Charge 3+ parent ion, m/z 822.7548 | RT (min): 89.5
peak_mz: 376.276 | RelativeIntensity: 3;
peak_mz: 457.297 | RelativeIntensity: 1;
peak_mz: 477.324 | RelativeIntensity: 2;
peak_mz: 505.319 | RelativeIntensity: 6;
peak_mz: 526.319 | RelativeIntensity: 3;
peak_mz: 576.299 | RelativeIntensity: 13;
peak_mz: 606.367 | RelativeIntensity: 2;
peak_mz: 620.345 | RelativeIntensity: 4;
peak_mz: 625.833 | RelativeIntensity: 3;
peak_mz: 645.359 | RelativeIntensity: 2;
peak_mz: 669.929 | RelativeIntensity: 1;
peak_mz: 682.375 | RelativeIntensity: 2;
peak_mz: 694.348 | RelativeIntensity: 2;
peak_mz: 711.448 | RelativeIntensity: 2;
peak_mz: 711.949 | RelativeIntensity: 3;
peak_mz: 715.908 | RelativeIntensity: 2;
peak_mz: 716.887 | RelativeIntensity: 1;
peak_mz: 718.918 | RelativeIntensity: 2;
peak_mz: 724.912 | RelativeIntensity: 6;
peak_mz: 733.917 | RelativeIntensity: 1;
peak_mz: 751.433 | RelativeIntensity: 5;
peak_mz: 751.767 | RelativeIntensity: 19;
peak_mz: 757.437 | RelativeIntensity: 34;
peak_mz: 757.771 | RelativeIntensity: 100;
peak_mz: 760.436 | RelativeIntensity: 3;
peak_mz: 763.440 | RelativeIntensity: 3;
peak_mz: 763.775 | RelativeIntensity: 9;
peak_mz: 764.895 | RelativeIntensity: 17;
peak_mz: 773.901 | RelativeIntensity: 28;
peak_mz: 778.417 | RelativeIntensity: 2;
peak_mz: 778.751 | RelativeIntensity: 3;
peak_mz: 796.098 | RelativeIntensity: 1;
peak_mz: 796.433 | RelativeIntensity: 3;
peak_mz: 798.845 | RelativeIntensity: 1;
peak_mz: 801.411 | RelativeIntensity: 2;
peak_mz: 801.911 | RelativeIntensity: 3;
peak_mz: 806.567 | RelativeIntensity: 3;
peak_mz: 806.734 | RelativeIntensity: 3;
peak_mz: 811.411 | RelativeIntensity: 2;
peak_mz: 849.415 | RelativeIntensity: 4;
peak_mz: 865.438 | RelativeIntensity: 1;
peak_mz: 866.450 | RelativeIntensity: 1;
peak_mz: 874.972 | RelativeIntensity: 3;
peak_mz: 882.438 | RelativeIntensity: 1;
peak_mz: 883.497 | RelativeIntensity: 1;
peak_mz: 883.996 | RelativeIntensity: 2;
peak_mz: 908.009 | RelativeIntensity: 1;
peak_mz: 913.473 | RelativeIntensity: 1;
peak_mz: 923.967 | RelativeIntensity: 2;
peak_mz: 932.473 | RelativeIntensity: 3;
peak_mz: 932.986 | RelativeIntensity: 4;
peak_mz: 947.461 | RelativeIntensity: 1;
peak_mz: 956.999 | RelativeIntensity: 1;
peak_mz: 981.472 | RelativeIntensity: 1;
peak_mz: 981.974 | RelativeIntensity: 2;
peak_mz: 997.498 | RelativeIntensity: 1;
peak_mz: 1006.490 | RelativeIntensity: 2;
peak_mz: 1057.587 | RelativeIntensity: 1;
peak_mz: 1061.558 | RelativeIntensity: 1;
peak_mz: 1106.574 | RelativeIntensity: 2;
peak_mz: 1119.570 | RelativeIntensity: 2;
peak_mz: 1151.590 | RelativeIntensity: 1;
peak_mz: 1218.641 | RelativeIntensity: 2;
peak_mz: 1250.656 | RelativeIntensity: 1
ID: [TMT6plex]-NIS[Phospho]QITIK[TMT6plex]T[Phospho]NDDEK[TMT6plex] (90%)
Calculated monoisotopic mass: 2465.2424 Da; Matched intensity: 14%
Marked peaks:
  376.276 y1
  457.297 b2
  505.319 y2
  526.319 b3-H3PO4
  620.345 y3
  645.359 y7-H3PO4 2+
  669.929 b8-H3PO4 2+
  694.348 y7 2+
  718.918 b8 2+
  760.436 b9-H3PO4 2+
  801.411 y9 2+
  801.911 y9 2+ M+1
  849.415 y5
  865.438 b5
  866.450 b10 2+
  874.972 b11-H3PO4 2+
  913.473 y11-NH3 2+
  923.967 b11 2+
  981.472 b12 2+
  981.974 b12 2+ M+1
  1061.558 b7-H2O

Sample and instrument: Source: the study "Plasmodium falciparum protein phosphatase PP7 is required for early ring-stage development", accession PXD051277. The sample under study is from Plasmodium falciparum 3D7. The sample: strain: 3D7 DiCre PP7-HA:loxP; material: schizonts (saponin-lysed parasite pellet); medium: RPMI 1640 with Albumax II in human erythrocytes; extract: SMOAC phosphopeptide enrichment, basic reversed-phase fractionation; tmt channels: vehicle (DMSO) vs rapamycin-induced PP7 disruption, 5 each; fraction: fraction 4. The digest was prepared with trypsin. Peptides were fragmented with CID and the spectra were recorded on Orbitrap Eclipse.